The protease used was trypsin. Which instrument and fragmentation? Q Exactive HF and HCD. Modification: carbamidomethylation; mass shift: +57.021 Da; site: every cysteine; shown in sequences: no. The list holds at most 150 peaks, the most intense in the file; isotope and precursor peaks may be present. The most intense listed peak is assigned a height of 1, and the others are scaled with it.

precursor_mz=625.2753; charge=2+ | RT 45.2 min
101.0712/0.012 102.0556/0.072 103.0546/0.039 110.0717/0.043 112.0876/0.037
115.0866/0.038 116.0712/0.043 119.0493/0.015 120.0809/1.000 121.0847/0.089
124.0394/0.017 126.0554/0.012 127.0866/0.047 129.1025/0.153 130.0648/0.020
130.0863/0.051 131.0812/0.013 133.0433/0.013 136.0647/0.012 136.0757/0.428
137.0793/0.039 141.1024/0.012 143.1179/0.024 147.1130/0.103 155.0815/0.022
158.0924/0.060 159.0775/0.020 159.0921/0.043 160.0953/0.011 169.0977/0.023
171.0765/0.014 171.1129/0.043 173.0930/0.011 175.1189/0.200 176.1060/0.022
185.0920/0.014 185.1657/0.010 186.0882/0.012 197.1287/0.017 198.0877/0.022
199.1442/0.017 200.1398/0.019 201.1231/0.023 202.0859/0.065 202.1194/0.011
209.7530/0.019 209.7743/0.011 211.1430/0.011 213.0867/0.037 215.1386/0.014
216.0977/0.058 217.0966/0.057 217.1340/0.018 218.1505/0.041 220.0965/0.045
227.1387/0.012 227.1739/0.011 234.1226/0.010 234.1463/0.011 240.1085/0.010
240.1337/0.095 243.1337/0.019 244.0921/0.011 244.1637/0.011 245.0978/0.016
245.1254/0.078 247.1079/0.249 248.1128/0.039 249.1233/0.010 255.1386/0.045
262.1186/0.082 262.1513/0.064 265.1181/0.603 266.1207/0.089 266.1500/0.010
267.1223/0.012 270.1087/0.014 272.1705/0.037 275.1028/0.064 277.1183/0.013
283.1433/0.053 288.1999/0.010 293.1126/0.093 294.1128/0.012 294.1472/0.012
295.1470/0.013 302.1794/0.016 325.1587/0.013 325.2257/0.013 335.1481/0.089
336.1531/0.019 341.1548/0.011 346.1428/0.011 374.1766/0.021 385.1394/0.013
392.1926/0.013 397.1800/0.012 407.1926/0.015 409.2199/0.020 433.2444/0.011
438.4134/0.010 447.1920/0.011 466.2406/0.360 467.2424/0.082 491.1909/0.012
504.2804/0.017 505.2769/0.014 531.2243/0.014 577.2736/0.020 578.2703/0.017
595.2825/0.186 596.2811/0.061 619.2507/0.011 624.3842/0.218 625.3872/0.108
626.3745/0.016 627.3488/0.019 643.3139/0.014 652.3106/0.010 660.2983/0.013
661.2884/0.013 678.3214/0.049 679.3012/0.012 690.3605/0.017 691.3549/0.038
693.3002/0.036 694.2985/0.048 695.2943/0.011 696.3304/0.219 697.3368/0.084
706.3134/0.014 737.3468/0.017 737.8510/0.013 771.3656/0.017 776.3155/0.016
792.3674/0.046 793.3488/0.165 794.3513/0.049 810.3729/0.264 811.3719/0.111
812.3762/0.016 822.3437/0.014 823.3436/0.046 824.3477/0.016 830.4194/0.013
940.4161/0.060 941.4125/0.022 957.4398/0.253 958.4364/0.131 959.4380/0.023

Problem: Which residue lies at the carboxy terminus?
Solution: Arginine (R)

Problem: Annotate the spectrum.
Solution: 175.1189 is y1+, 262.1513 is y2+, 409.2199 is y3+, 466.2406 is y4+, 595.2825 is y5+, 696.3304 is y6+, 810.3729 is y7+, 957.4398 is y8+, 293.1126 is b2+, 158.0924 is y1-NH3+, 245.1254 is y2-NH3+, 392.1926 is y3-NH3+, 577.2736 is y5-H2O+, 678.3214 is y6-H2O+, 679.3012 is y6-NH3+, 792.3674 is y7-H2O+, 793.3488 is y7-NH3+, 397.1800 is y7-NH3++, 940.4161 is y8-NH3+, 275.1028 is b2-H2O+, 102.0556 is a1+, 265.1181 is a2+, 198.0877 is int NT-H2O, 216.0977 is int NT, 234.1226 is int FN-CO, 262.1186 is int FN, 112.0876 is imm(R-NH3), 120.0809 is imm(F), 136.0757 is imm(Y), 121.0847 is imm(F) 13C, 137.0793 is imm(Y) 13C, 266.1207 is a2+ 13C, 267.1223 is a2+ 13C2, 294.1128 is b2+ 13C, 467.2424 is y4+ 13C, 596.2811 is y5+ 13C, 697.3368 is y6+ 13C, 794.3513 is y7-NH3+ 13C, 811.3719 is y7+ 13C, 812.3762 is y7+ 13C2, 941.4125 is y8-NH3+ 13C, 958.4364 is y8+ 13C, 959.4380 is y8+ 13C2

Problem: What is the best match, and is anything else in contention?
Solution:
* EYFNTEGFSR | 0.99